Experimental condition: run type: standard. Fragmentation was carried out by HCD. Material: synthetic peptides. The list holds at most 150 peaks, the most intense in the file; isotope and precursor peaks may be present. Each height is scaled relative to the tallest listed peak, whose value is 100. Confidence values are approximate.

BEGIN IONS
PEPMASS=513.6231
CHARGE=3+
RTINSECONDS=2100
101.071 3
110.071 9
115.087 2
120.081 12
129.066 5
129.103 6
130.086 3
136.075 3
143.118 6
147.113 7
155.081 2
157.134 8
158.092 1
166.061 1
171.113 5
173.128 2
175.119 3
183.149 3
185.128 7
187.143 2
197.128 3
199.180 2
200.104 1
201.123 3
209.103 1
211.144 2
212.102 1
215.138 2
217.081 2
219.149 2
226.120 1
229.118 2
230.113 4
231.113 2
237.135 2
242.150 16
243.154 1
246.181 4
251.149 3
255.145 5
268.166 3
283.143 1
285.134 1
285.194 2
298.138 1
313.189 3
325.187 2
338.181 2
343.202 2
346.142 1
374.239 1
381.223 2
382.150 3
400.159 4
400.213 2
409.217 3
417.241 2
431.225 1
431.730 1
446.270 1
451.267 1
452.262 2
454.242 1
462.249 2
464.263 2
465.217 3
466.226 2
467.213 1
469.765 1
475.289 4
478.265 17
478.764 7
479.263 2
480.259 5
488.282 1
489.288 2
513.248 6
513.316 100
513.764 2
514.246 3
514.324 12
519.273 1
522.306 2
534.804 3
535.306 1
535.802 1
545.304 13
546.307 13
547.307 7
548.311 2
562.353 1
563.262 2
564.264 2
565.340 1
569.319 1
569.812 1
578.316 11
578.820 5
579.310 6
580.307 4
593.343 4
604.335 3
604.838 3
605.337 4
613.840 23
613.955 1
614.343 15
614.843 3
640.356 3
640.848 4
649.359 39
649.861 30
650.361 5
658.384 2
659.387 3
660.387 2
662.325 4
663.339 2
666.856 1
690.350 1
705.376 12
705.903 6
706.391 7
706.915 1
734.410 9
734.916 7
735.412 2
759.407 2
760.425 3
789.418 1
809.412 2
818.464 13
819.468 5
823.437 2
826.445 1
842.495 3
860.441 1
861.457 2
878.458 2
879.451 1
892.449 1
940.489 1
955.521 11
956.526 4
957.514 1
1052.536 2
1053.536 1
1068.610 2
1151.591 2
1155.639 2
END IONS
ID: AGLAASLHLTETQVK
Estimated confidence: confident
Other contenders: none in contention
Modified residues: none
Molecular formula: C67H115N19O22
Calculated monoisotopic mass: 1537.8464 Da
Precursor error: +0.7 ppm
Interpreted peaks:
a2 101.071
Imm-H 110.071
b2 129.066
y1-H2O 129.103
y1-NH3 130.086
int(GL-CO) 143.118
y1 147.113
int(LA-CO) 157.134
int(GL) 171.113
int(SL-CO) 173.128
int(LA) 185.128
int(LT-CO) 187.143
int(LT-H2O) 197.128
int(SL) 201.123
int(TQ-H2O) 212.102
int(LT) 215.138
int(TQ) 230.113
b3 242.150
b3 13C 243.154
y2 246.181
int(LH) 251.149
a4 285.194
b4 313.189
int(SLH) 338.181
y3 374.239
int(ASLH) 409.217
int(SLHL) 451.267
y4 475.289
y8(2+) 478.265
y8(2+) 13C 478.764
y8(2+) 13C2 479.263
y9(2+) 534.804
y9(2+) 13C 535.306
y10-H2O(2+) 569.319
y10-NH3(2+) 569.812
y10(2+) 578.316
y10(2+) 13C 578.820
y5 604.335
y11-H2O(2+) 604.838
y11-H2O(2+) 13C 605.337
y11(2+) 613.840
y11(2+) 13C 614.343
y11(2+) 13C2 614.843
y12-H2O(2+) 640.356
y12-NH3(2+) 640.848
y12(2+) 649.359
y12(2+) 13C 649.861
y12(2+) 13C2 650.361
y6 705.376
y13(2+) 705.903
y14(2+) 734.410
y14(2+) 13C 734.916
y14(2+) 13C2 735.412
y7 818.464
y7 13C 819.468
y8 955.521
y8 13C 956.526
y9 1068.610
y10 1155.639